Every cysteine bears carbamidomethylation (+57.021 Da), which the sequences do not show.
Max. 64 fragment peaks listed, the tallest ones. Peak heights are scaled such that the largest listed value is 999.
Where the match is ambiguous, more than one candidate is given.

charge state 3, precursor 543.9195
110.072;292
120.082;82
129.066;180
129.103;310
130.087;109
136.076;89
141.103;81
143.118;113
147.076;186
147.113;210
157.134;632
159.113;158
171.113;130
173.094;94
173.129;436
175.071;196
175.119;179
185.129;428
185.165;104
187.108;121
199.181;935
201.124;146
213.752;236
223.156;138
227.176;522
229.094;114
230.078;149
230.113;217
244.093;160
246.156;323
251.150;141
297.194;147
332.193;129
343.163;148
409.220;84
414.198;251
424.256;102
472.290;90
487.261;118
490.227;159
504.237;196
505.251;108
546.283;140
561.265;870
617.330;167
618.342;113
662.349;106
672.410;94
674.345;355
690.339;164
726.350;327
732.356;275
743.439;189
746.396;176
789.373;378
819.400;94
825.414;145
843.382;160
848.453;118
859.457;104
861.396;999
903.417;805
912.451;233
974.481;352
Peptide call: HLNEDTTCLHFSR
Certainty: 0.90
Alternative assignments: none in contention
Elemental formula: C68H104N22O23S; Calculated monoisotopic mass: 1628.7365 Da; Cleavages seen: 5 of 12; Source protein: Thimet oligopeptidase isoform X1 (thop1, A0AC58GQ34); Location: 199-211; Precursor neutral mass: 1628.737 Da
Annotated peaks:
ion	m/z
y7-NH3	903.417
immonium H	110.072
y1	175.119
b2	251.150
y4	546.283
a2	223.156
y6	819.400
y3	409.220
immonium F	120.082
Looks chimeric with: ALNDLAEDAR [z=2] - b2 185.129, y2 246.156, b4 414.198, y4 490.227, y5 561.265, y6 674.345, y7 789.373

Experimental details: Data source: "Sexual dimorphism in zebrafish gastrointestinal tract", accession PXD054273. The sample was obtained from Danio rerio. Label-free proteomics of the zebrafish gastrointestinal tract to identify proteins underlying sexual dimorphism in digestion, absorption and drug metabolism. The digesting enzyme was trypsin. For these measurements the instrument was Q Exactive HF and fragmentation was done by HCD.